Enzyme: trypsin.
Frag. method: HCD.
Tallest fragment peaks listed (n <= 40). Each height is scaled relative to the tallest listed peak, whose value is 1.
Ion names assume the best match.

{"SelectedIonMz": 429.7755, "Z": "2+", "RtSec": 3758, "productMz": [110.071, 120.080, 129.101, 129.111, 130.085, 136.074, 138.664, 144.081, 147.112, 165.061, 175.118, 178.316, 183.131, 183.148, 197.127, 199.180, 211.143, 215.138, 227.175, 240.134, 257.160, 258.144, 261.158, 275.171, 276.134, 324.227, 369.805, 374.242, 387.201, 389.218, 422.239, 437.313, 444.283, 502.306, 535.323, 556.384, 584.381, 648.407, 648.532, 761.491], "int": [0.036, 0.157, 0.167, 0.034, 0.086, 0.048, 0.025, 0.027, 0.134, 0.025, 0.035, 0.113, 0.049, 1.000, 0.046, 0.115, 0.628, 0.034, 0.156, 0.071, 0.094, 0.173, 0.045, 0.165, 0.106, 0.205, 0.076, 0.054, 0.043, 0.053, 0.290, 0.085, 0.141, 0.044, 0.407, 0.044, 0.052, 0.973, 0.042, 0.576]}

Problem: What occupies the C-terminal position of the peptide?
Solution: Residue: lysine (K).

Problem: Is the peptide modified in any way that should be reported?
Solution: No, there is none to report.

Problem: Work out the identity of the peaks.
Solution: {"y1 +K": 147.11, "y2 +Q": 275.17, "y3 +F": 422.24, "y4 +L": 535.32, "y5 +I": 648.41, "y6 +L": 761.49, "b2 +PL": 211.14, "b3 +I": 324.23, "b4 +L": 437.31, "b5 +F": 584.38, "y1-18": 129.10, "y1-17": 130.09, "y2-18": 257.16, "y2-17": 258.14, "a2": 183.15, "a5": 556.38, "internal-LI-28": 199.18, "internal-LI": 227.18, "internal-LF": 261.16, "internal-FQ": 276.13, "internal-ILF": 374.24, "internal-LFQ": 389.22, "imm. F": 120.08}

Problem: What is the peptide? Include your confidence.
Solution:
  PLILFQK	high, 99%

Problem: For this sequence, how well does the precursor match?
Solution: The error is -1.2 ppm, given a calculated m/z of 429.7760.

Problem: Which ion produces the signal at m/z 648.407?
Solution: m/z 648.407 corresponds to y5, i.e. the last 5 residues (ILFQK), charge 1+.

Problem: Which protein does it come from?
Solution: FGENESH: predicted gene_9.96 protein (FGENESH: predicted gene_9.96, A0A0K3CGS1, Rhodotorula toruloides), residues 394 to 400 (other genes whose proteins hold it: 3).

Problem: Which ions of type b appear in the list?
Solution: b2, b3, b4 and b5.